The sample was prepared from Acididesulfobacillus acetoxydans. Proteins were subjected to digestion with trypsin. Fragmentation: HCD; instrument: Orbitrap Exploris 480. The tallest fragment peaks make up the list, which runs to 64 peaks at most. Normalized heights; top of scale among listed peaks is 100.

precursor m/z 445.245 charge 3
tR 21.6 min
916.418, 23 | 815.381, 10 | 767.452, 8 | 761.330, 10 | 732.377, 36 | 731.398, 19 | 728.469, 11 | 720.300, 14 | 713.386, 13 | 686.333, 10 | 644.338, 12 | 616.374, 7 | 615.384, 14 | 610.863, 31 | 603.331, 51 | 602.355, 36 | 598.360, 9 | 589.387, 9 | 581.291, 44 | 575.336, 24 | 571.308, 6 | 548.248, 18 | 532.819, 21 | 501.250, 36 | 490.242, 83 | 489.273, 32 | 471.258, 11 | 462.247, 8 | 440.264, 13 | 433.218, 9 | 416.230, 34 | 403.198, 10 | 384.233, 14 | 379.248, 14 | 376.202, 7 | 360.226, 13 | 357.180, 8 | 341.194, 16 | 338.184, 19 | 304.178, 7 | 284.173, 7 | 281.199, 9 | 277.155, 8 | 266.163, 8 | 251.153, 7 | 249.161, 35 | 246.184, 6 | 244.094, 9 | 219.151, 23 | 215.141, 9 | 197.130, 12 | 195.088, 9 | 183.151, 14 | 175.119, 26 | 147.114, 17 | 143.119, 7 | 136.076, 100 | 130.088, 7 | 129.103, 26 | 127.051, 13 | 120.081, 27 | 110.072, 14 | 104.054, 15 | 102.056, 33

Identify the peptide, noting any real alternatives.
#1 RFEGLEIENVK (very strong, 99%)

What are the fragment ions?
  147.11 y1
  246.18 y2
  360.23 y3
  489.27 y4
  602.36 y5
  731.40 y6
  304.18 b2
  433.22 b3
  490.24 b4
  603.33 b5
  732.38 b6
  129.10 y1-H2O
  130.09 y1-NH3
  471.26 y4-H2O
  713.39 y6-H2O
  462.25 a4
  575.34 a5
  357.18 internal IEN
  102.06 imm(E)
  120.08 imm(F)
Looks chimeric with: KHIPIYLTEDMVGHK [z=4] - b2 266.16, y2 284.17, y3 341.19, b3 379.25, y4 440.26, y5 571.31, b5 589.39, y6 686.33, y7 815.38